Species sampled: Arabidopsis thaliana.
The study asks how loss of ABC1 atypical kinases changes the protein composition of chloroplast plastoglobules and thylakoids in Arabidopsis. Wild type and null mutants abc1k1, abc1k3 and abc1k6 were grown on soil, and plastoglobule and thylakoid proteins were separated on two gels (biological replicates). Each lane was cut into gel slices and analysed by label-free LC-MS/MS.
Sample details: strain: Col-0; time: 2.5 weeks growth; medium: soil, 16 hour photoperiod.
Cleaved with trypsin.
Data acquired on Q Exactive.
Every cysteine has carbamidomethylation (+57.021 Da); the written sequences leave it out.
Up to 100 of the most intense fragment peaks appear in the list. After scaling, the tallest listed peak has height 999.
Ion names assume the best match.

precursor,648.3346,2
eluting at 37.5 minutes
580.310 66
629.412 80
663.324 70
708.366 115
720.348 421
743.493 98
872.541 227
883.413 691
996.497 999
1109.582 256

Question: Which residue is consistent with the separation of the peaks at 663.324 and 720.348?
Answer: Between the peaks lies a gap of 57.024, matching glycine (G), for which the residue mass is 57.021.

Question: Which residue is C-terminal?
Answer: Arginine, symbol R.

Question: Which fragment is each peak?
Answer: 663.32: y5+; 720.35: y6+; 883.41: y7+; 996.50: y8+; 1109.58: y9+

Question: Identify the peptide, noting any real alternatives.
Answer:
1. WLLYGSQLCR (0.99)